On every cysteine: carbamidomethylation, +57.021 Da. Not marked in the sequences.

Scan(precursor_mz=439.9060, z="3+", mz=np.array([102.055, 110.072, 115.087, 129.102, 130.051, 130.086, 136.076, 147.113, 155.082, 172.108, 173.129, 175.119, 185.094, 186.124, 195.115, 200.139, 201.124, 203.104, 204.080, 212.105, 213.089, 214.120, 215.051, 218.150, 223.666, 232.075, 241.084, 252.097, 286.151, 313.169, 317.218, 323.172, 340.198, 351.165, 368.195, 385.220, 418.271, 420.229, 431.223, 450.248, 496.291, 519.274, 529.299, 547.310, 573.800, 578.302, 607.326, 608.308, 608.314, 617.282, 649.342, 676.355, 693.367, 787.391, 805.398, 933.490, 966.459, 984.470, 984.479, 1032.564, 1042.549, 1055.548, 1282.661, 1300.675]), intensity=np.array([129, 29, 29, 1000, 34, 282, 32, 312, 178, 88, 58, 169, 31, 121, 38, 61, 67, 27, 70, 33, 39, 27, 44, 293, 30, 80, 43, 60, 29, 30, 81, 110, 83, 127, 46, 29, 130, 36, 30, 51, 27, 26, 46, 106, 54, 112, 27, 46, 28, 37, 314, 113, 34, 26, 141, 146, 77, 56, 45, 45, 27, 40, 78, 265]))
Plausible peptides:
- (carb)-KNVKEEETVAK	90%
Mods: carbamylation on the N-terminus | Formula: C55H96N16O21 | Monoisotopic mass: 1316.6936 Da | Error: +2.0 ppm | Intensity explained: 55% | Backbone bonds with an ion: 10 of 10 | Protein: Small ribosomal subunit protein eS8A (RPS8A, P0CX39) | Residues: 125-135 | Observed mass: 1316.696 Da | Stretches of unproven order: none
Matched peaks: 147.113: y1; 218.150: y2; 317.218: y3; 418.271: y4; 547.310: y5; 676.355: y6; 805.398: y7; 933.490: y8; 1032.564: y9; 573.800: y10(2+); 172.108: b1; 286.151: b2; 385.220: b3; 129.102: y1-H2O; 130.086: y1-NH3; 200.139: y2-H2O; 201.124: y2-NH3; 529.299: y5-H2O; 787.391: y7-H2O; 368.195: b3-NH3; 496.291: b4-NH3; 313.169: b5-NH3(2+); 984.470: b8-NH3; 102.055: imm. E

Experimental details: Species listed for the study: Chlamydomonas reinhardtii and Saccharomyces cerevisiae. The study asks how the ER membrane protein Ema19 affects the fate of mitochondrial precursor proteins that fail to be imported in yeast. Sample conditions: material: cell lysate; medium: full medium with 2% glucose; extract: GFP-Trap co-immunoprecipitation, on-bead tryptic digest. Proteins were subjected to digestion with trypsin. Data were collected on Q Exactive HF. Where isotope peaks gave a fragment's charge, it was converted to its singly charged m/z.